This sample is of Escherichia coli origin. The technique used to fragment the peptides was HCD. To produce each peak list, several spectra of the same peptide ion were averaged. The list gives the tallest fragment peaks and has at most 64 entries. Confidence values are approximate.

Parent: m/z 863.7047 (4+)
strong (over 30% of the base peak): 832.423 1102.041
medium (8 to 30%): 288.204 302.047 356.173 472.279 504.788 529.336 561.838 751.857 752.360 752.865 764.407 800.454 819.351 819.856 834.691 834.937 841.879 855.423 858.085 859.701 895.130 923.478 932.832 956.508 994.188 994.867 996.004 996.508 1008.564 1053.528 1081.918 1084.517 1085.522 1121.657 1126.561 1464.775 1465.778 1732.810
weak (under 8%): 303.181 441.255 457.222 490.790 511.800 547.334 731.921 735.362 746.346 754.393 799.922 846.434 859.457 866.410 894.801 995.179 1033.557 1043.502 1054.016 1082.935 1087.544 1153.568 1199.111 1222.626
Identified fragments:
356.17,b3
441.26,int(TKPN)
457.22,b4
472.28,y4
504.79,b9++
859.46,parent-NH3++++
859.70,parent-NH3++++ iso1
894.80,b25+++
895.13,b25+++ iso1
956.51,y27+++
994.19,b28+++
996.00,y19++
996.51,y19++ iso1
1008.56,b9
1053.53,y20++
1054.02,y20++ iso1
1081.92,y30+++
1102.04,y21++
1121.66,b10
1222.63,y23++
Possible peptides: {"AHFTKPNIVIKPN(+0.98)ANSRPTGDTTGYLANPKEV": 0.50, "AHFTKPNIVIKPNANSRPTGDTTGYLAN(+0.98)PKEV": 0.25, "AHFTKPNIVIKPNAN(+0.98)SRPTGDTTGYLANPKEV": 0.15}
The doubt is over which residue is modified.
Protein: Anaerobic dimethyl sulfoxide reductase chain B (dmsB, P18776) | Location: 174-205